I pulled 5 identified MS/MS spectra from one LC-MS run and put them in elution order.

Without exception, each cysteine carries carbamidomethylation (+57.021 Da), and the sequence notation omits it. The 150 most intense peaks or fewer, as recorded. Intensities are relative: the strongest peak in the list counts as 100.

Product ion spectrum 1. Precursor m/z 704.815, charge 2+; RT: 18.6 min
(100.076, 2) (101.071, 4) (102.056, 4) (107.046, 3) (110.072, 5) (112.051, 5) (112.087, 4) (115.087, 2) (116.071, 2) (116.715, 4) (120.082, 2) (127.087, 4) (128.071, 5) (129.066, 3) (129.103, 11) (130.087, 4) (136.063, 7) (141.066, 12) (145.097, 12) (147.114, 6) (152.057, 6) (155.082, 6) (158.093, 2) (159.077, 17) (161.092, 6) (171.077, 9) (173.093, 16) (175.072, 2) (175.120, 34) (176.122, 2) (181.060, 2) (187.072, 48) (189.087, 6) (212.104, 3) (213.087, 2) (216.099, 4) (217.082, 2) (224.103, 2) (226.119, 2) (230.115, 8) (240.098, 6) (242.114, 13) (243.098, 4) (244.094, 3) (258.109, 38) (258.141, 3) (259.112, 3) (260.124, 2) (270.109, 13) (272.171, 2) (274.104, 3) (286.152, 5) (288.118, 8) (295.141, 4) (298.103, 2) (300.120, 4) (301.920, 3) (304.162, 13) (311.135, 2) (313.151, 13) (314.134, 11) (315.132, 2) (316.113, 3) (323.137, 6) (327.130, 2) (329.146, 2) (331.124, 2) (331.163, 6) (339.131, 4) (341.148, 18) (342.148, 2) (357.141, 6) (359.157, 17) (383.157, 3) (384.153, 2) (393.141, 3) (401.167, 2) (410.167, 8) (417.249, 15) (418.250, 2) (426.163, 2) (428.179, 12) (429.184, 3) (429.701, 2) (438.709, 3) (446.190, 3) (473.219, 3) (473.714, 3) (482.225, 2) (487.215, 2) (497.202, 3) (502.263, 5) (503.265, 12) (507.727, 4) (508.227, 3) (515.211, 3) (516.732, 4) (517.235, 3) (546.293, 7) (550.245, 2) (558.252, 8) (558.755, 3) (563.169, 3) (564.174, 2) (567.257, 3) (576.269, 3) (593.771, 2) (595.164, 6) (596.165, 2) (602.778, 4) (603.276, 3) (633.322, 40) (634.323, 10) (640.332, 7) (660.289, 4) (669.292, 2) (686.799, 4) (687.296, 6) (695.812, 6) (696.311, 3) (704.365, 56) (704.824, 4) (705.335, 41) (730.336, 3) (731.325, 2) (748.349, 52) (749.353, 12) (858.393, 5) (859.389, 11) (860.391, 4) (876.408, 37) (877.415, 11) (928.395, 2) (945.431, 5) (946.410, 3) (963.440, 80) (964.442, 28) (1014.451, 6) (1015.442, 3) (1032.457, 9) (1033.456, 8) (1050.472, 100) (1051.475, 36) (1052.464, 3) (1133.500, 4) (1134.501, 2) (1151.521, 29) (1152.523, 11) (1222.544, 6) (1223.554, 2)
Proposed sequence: ADATSSQDSELER - confident
Share of listed intensity explained: 70%; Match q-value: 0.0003
Assignments:
* 175.120 = y1
* 304.162 = y2
* 417.249 = y3
* 546.293 = y4
* 633.322 = y5
* 748.349 = y6
* 876.408 = y7
* 438.709 = y7 2+
* 963.440 = y8
* 482.225 = y8 2+
* 1050.472 = y9
* 1151.521 = y10
* 576.269 = y10 2+
* 669.292 = y12 2+
* 187.072 = b2
* 258.109 = b3
* 359.157 = b4
* 446.190 = b5
* 158.093 = y1-NH3
* 286.152 = y2-H2O
* 730.336 = y6-H2O
* 731.325 = y6-NH3
* 858.393 = y7-H2O
* 859.389 = y7-NH3
* 429.701 = y7-H2O 2+
* 945.431 = y8-H2O
* 946.410 = y8-NH3
* 473.219 = y8-H2O 2+
* 473.714 = y8-NH3 2+
* 1032.457 = y9-H2O
* 516.732 = y9-H2O 2+
* 567.257 = y10-H2O 2+
* 602.778 = y11-H2O 2+
* 660.289 = y12-H2O 2+
* 240.098 = b3-H2O
* 341.148 = b4-H2O
* 428.179 = b5-H2O
* 515.211 = b6-H2O
* 159.077 = a2
* 230.115 = a3
* 331.163 = a4
* 695.812 = prec-H2O 2+
* 145.097 = int. AT-CO
* 155.082 = int. AT-H2O
* 161.092 = int. TS-CO
* 171.077 = int. TS-H2O
* 173.093 = int. AT
* 175.072 = int. SS
* 189.087 = int. TS
* 216.099 = int. SQ
* 217.082 = int. SE
* 242.114 = int. ATS-H2O
* 244.094 = int. QD
* 260.124 = int. ATS
* 270.109 = int. DAT-H2O
* 288.118 = int. DAT
* 331.124 = int. SQD
* 101.071 = imm Q
* 102.056 = imm E
* 112.087 = imm R-NH3
* 176.122 = y1 isotope
* 259.112 = b3 isotope
* 342.148 = b4-H2O isotope
* 418.250 = y3 isotope
* 429.184 = b5-H2O isotope
* 517.235 = y9-H2O 2+ isotope
* 603.276 = y11-H2O 2+ isotope
* 634.323 = y5 isotope
* 696.311 = prec-H2O 2+ isotope
* 749.353 = y6 isotope
* 860.391 = y7-NH3 isotope
* 877.415 = y7 isotope
* 964.442 = y8 isotope
* 1033.456 = y9-H2O isotope
* 1051.475 = y9 isotope
* 1152.523 = y10 isotope

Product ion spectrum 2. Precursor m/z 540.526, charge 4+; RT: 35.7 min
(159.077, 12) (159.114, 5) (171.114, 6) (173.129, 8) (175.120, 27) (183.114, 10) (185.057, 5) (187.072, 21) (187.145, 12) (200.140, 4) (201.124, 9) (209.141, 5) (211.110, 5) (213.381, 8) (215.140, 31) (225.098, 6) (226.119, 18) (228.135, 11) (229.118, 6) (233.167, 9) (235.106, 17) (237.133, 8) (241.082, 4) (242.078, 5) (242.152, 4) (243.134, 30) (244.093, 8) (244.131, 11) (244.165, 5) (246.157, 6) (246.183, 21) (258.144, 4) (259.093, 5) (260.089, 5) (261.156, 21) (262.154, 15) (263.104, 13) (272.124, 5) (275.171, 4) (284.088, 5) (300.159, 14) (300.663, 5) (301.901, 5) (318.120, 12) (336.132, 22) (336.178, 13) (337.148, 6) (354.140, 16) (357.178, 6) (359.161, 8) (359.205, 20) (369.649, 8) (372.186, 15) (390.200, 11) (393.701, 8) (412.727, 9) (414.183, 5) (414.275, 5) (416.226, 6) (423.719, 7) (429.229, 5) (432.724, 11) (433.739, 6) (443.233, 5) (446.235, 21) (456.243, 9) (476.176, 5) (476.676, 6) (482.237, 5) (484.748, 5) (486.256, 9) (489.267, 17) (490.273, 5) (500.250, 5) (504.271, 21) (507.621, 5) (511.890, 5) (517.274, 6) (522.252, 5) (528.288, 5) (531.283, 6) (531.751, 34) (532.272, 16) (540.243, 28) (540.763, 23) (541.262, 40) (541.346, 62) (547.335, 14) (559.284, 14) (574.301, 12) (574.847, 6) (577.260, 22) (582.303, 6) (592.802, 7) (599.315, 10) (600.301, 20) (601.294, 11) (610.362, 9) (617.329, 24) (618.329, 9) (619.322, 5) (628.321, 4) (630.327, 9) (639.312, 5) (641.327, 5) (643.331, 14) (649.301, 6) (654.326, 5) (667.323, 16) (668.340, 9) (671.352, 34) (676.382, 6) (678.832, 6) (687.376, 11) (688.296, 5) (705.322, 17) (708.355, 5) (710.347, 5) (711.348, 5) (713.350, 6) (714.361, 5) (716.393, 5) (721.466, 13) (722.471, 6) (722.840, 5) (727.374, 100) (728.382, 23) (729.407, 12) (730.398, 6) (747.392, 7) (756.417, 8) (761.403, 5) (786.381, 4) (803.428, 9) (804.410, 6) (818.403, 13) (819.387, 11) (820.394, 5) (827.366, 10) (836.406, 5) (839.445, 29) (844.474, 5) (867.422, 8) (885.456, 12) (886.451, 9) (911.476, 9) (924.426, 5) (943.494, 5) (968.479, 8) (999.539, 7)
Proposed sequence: IEPHHTAVLGEGDSVQVENK - fairly confident
Share of listed intensity explained: 17%; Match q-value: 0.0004
Assignments:
* 261.156 = y2
* 390.200 = y3
* 489.267 = y4
* 617.329 = y5
* 716.393 = y6
* 803.428 = y7
* 243.134 = b2
* 786.381 = b7
* 393.701 = b7 2+
* 885.456 = b8
* 443.233 = b8 2+
* 528.288 = b10 2+
* 592.802 = b11 2+
* 678.832 = b13 2+
* 244.131 = y2-NH3
* 372.186 = y3-H2O
* 599.315 = y5-H2O
* 600.301 = y5-NH3
* 300.159 = y5-H2O 2+
* 713.350 = b14-H2O 2+
* 215.140 = a2
* 300.663 = y5-H2O 2+ isotope
* 490.273 = y4 isotope
* 618.329 = y5 isotope

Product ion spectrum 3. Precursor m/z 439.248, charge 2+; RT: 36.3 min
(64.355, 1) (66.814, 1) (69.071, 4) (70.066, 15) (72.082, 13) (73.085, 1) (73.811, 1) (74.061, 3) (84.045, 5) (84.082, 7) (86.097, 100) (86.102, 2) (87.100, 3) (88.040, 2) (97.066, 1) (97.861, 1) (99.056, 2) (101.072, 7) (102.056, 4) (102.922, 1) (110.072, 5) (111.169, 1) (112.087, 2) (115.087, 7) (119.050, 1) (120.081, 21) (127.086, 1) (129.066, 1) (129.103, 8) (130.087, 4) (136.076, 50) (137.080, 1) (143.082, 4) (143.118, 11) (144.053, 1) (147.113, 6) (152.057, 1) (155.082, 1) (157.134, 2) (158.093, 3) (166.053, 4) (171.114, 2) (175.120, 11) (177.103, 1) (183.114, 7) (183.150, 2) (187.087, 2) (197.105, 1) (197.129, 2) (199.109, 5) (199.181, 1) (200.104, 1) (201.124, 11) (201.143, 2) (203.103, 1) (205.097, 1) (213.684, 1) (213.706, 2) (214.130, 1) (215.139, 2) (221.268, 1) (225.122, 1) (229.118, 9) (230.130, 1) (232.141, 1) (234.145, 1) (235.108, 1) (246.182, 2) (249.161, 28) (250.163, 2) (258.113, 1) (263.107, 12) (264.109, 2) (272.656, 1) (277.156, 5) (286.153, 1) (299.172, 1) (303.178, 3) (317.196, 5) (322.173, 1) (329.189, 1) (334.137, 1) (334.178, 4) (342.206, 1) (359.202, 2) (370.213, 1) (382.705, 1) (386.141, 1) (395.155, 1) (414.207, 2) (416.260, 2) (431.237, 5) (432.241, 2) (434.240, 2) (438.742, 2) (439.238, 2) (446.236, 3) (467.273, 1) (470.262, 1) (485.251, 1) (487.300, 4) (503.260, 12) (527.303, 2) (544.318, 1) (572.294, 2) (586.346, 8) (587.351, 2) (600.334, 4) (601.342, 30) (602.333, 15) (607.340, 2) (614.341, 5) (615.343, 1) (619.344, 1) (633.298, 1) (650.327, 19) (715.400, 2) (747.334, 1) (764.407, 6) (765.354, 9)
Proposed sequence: LYGLQAGR - confident
Share of listed intensity explained: 48%; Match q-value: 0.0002
Assignments:
* 175.120 = y1
* 232.141 = y2
* 303.178 = y3
* 431.237 = y4
* 544.318 = y5
* 601.342 = y6
* 764.407 = y7
* 382.705 = y7 2+
* 277.156 = b2
* 334.178 = b3
* 158.093 = y1-NH3
* 214.130 = y2-H2O
* 286.153 = y3-NH3
* 414.207 = y4-NH3
* 249.161 = a2
* 129.066 = int. AG
* 143.118 = int. GL-CO
* 171.114 = int. GL
* 200.104 = int. QA
* 299.172 = int. GLQ
* 84.045 = imm Q-NH3
* 86.097 = imm L/I
* 101.072 = imm Q
* 112.087 = imm R-NH3
* 136.076 = imm Y
* 87.100 = imm L/I isotope
* 137.080 = imm Y isotope
* 250.163 = a2 isotope
* 432.241 = y4 isotope

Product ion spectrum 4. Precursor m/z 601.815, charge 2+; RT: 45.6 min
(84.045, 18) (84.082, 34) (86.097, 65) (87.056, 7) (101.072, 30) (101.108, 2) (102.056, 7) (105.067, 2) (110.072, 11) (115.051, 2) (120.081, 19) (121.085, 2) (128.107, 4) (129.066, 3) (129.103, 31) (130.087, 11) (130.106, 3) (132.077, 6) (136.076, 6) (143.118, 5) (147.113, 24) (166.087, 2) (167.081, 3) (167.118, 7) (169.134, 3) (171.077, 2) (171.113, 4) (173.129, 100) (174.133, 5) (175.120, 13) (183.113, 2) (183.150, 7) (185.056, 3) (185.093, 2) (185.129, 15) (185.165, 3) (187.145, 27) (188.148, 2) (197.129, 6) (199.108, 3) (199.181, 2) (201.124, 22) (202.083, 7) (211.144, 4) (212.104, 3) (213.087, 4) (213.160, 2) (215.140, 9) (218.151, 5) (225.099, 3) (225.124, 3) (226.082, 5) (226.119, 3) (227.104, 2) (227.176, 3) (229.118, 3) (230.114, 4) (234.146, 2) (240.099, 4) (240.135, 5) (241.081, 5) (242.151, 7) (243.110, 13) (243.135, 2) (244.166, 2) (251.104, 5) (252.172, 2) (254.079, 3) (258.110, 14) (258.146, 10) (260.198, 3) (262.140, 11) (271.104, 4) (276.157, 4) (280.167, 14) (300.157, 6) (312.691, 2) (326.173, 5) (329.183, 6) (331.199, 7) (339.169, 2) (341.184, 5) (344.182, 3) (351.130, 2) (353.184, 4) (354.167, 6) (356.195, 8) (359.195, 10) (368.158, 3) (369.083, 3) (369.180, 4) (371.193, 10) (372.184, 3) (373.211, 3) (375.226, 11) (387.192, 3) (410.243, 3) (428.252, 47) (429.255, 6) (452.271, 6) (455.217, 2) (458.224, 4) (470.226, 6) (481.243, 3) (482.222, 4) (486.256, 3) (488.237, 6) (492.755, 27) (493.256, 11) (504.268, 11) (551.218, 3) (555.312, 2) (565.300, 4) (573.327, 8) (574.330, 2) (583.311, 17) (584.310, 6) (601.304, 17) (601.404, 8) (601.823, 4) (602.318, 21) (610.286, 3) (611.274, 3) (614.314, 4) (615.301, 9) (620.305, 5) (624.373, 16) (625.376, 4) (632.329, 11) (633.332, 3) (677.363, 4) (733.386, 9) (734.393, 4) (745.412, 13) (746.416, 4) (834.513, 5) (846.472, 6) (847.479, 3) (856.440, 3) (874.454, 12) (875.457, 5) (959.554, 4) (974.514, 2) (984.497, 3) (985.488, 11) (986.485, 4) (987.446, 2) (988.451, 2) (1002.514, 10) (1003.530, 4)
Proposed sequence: SIQEIQELDK - confident
Share of listed intensity explained: 46%; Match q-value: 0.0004
Assignments:
* 147.113 = y1
* 262.140 = y2
* 375.226 = y3
* 504.268 = y4
* 632.329 = y5
* 745.412 = y6
* 373.211 = y6 2+
* 874.454 = y7
* 1002.514 = y8
* 201.124 = b2
* 329.183 = b3
* 458.224 = b4
* 129.103 = y1-H2O
* 130.087 = y1-NH3
* 486.256 = y4-H2O
* 614.314 = y5-H2O
* 615.301 = y5-NH3
* 856.440 = y7-H2O
* 984.497 = y8-H2O
* 985.488 = y8-NH3
* 492.755 = y8-H2O 2+
* 183.113 = b2-H2O
* 173.129 = a2
* 601.823 = prec 2+
* 353.184 = int. IQE-H2O
* 371.193 = int. IQE
* 84.045 = imm E-H2O
* 84.082 = imm K-NH3
* 86.097 = imm L/I
* 101.072 = imm Q
* 101.108 = imm K
* 102.056 = imm E
* 130.106 = y1-H2O isotope
* 174.133 = a2 isotope
* 493.256 = y8-H2O 2+ isotope
* 633.332 = y5 isotope
* 746.416 = y6 isotope
* 875.457 = y7 isotope
* 986.485 = y8-NH3 isotope

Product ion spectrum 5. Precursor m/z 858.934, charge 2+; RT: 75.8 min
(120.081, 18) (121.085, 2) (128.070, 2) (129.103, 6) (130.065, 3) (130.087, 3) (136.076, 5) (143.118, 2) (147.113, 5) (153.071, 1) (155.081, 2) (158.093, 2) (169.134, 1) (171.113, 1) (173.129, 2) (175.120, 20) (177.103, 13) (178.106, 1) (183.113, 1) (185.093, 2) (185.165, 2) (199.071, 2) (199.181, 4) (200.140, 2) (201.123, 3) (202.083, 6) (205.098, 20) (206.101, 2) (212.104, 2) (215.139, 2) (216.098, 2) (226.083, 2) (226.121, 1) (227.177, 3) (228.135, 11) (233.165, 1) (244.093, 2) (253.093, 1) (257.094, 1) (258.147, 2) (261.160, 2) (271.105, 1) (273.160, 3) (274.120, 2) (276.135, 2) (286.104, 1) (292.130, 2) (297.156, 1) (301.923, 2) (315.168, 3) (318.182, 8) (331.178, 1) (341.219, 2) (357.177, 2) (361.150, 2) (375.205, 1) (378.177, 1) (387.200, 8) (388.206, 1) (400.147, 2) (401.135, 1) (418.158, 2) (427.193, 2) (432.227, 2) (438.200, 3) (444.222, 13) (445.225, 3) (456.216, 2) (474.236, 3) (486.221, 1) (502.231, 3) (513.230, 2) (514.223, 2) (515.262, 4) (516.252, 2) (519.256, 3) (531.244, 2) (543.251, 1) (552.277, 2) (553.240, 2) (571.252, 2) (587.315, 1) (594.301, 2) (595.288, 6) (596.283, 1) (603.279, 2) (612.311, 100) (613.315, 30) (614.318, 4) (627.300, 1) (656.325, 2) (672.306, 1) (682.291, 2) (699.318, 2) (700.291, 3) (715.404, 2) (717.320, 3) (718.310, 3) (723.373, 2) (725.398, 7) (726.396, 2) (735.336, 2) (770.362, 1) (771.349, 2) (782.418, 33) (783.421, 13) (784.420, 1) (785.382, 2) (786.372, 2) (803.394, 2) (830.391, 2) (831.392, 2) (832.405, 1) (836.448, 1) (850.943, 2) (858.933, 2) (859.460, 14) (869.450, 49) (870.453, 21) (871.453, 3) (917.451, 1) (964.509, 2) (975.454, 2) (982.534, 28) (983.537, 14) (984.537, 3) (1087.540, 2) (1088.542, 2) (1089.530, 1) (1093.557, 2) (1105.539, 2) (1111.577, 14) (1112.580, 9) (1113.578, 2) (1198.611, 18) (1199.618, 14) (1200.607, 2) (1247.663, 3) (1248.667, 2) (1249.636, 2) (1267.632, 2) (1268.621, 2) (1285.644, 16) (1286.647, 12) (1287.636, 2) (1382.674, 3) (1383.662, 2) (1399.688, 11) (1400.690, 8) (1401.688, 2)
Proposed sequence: GFLNSSELSGLPAGPDR - confident
Share of listed intensity explained: 79%; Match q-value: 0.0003
Assignments:
* 175.120 = y1
* 387.200 = y3
* 444.222 = y4
* 515.262 = y5
* 612.311 = y6
* 725.398 = y7
* 782.418 = y8
* 869.450 = y9
* 982.534 = y10
* 1111.577 = y11
* 1198.611 = y12
* 1285.644 = y13
* 1399.688 = y14
* 205.098 = b2
* 318.182 = b3
* 432.227 = b4
* 519.256 = b5
* 735.336 = b7
* 158.093 = y1-NH3
* 427.193 = y4-NH3
* 594.301 = y6-H2O
* 595.288 = y6-NH3
* 1093.557 = y11-H2O
* 1267.632 = y13-H2O
* 502.231 = b5-NH3
* 717.320 = b7-H2O
* 718.310 = b7-NH3
* 831.392 = b8-NH3
* 975.454 = b10-NH3
* 1087.540 = b11-H2O
* 177.103 = a2
* 858.933 = prec 2+
* 143.118 = int. GL-CO
* 155.081 = int. GP
* 171.113 = int. GL
* 173.129 = int. LS-CO
* 183.113 = int. LS-H2O
* 200.140 = int. LN-CO
* 201.123 = int. LS
* 202.083 = int. NS
* 226.121 = int. PAG
* 228.135 = int. LN
* 233.165 = int. FL-CO
* 258.147 = int. LSG
* 261.160 = int. FL
* 297.156 = int. LNS-H2O
* 315.168 = int. LNS
* 375.205 = int. FLN
* 418.158 = int. NSSE
* 438.200 = int. PAGPD
* 120.081 = imm F
* 121.085 = imm F isotope
* 178.106 = a2 isotope
* 206.101 = b2 isotope
* 388.206 = y3 isotope
* 445.225 = y4 isotope
* 613.315 = y6 isotope
* 614.318 = y6 2nd isotope
* 726.396 = y7 isotope
* 783.421 = y8 isotope
* 784.420 = y8 2nd isotope
* 870.453 = y9 isotope
* 871.453 = y9 2nd isotope
* 983.537 = y10 isotope
* 984.537 = y10 2nd isotope
* 1088.542 = b11-H2O isotope
* 1112.580 = y11 isotope
* 1113.578 = y11 2nd isotope
* 1199.618 = y12 isotope
* 1286.647 = y13 isotope
* 1400.690 = y14 isotope
* 1401.688 = y14 2nd isotope

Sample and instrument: Taxonomy: Homo sapiens. The sample: time: 1 h; method: label-free. Enzyme: trypsin. The fragments were produced by HCD.